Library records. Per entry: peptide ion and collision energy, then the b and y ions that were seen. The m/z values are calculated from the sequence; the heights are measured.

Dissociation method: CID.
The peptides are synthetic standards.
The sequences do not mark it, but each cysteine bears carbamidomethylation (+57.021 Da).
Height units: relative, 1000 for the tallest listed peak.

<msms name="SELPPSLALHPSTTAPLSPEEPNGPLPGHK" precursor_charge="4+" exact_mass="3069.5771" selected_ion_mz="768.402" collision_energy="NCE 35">
<masses>217.082 330.166 341.193 349.186 410.227 424.551 427.219 438.246 453.561 458.754 491.256 523.275 523.287 523.607 524.271 547.286 551.330 571.814 587.796 611.304 614.651 636.323 643.662 648.383 676.013 679.839 705.404 716.378 721.699 724.388 736.381 819.447 820.426 820.768 849.778 882.129 900.481 908.509 914.480 916.500 921.473 949.007 964.989 975.498 1013.516 1013.528 1045.542 1045.568 1078.050 1082.045 1174.106 1174.585 1229.652 1260.635 1271.638 1274.164 1462.743 1471.754 1492.280 1502.785 1568.807</masses>
<heights>48 256 3 4 19 3 26 46 21 85 4 79 79 79 52 4 11 9 72 10 12 119 19 23 216 42 29 66 67 79 172 17 32 32 74 1000 17 71 287 234 28 8 21 16 139 139 19 19 32 17 31 14 4 1 36 9 4 8 1 1 9</heights>
<ann>"b2" "b3" "y3" "y10+++" "y8++" "y12+++" "b4" "y4" "y13+++" "y9++" "y14+++" "y10++" "b10++" "y15+++" "b5" "y16+++" "y5" "b11++" "y11++" "b6" "y18+++" "y12++" "y19+++" "y6" "y20+++" "y13++" "y7" "b14++" "y21+++" "b7" "y14++" "y8" "y16++" "y24+++" "y25+++" "y26+++" "b18++" "b9" "y27+++" "y9" "y18++" "b19++" "y19++" "b29+++" "y20++" "b20++" "y10" "b10" "b21++" "y21++" "y23++" "y11" "b12" "b25++" "y12" "y25++" "b29++" "y14" "y29++" "b15" "y15"</ann>
</msms>

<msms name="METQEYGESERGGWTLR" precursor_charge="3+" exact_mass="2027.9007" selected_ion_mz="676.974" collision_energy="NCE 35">
<masses>195.129 261.090 288.169 288.203 345.190 362.138 389.251 423.241 490.197 531.278 575.330 595.799 619.239 624.310 632.352 670.775 689.373 705.842 770.363 782.303 820.836 834.392 839.324 845.474 871.360 884.916 949.437 968.367 974.517 1055.399 1061.549 1190.591 1247.613</masses>
<heights>5 130 13 13 10 44 19 25 16 127 24 35 85 241 30 203 11 373 318 39 30 219 4 7 4 1000 113 34 24 8 13 9 4</heights>
<ann>"y3++" "b2" "y4++" "y2" "y6++" "b3" "y3" "y7++" "b4" "y9++" "y4" "y10++" "b5" "y11++" "y5" "b11++" "y6" "y12++" "y13++" "b6" "b14++" "y14++" "b7" "y7" "b15++" "y15++" "y16++" "b8" "y8" "b9" "y9" "y10" "y11"</ann>
</msms>

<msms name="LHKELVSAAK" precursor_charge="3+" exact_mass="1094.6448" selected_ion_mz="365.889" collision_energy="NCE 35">
<masses>145.097 147.113 188.613 190.126 218.150 238.147 251.150 254.648 289.187 294.689 311.190 360.724 376.219 379.245 404.240 423.258 439.758 475.277 475.287 491.788 508.288 588.372 621.372 717.414 720.440 807.472 845.509 878.509</masses>
<heights>2 72 56 2 72 67 242 28 127 35 293 279 1000 32 28 506 64 349 349 854 83 36 114 51 47 1 5 5</heights>
<ann>"y3++" "y1" "y4++" "b3++" "y2" "y5++" "b2" "b4++" "y3" "y6++" "b5++" "b6++" "y4" "b3" "b7++" "y8++" "b8++" "b9++" "y5" "y9++" "b4" "y6" "b5" "y7" "b6" "b7" "y8" "b8"</ann>
</msms>

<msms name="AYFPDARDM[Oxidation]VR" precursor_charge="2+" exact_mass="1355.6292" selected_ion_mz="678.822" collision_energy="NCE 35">
<masses>235.108 274.187 382.176 382.198 411.201 421.223 439.711 488.237 536.250 542.232 561.772 591.766 594.256 643.303 665.293 692.351 763.388 821.394 878.415 936.421 975.468 1083.456 1122.536 1182.525</masses>
<heights>86 36 1000 1000 7 321 14 207 57 3 118 23 74 49 55 8 118 56 6 794 42 41 5 105</heights>
<ann>"b2" "y2" "b3" "y6++" "b7++" "y3" "y7++" "y8++" "y4" "b9++" "y9++" "b10++" "b5" "y10++" "b6" "y5" "y6" "b7" "y7" "b8" "y8" "b9" "y9" "b10"</ann>
</msms>